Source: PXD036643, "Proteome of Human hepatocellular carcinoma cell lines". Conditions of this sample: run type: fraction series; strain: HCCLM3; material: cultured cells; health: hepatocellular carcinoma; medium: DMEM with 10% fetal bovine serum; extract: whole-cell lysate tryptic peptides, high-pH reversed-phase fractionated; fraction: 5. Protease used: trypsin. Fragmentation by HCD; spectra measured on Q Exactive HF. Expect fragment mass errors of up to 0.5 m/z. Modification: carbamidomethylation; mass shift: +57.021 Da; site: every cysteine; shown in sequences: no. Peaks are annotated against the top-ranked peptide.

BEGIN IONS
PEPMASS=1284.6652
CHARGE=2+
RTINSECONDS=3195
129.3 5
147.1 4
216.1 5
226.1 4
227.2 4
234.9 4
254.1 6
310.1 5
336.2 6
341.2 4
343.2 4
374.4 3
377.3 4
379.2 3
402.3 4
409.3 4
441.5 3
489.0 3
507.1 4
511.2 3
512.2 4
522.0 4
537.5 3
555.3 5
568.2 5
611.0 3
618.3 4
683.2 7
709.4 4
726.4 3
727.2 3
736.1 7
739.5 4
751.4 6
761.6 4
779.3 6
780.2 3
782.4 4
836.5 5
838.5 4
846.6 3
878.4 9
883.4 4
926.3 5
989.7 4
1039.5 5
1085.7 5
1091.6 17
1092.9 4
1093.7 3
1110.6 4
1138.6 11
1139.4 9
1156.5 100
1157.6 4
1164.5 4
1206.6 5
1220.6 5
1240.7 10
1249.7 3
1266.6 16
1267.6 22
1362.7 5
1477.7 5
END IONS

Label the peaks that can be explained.
1091.6 -> y(10), 878.4 -> b(9), 779.3 -> b(8), 751.4 -> a(8), 1477.7 -> b(15), 1206.6 -> y(11), 310.1 -> y(2), 555.3 -> b(6), 1362.7 -> b(14), 147.1 -> y(1), 409.3 -> y(3), 341.2 -> a(4), 227.2 -> b(2), 838.5 -> y(7), 1164.5 -> b(12), 780.2 -> b(8) isotope

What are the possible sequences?
LLAAEGSHVTANVVDPGVVNTDVYK - firm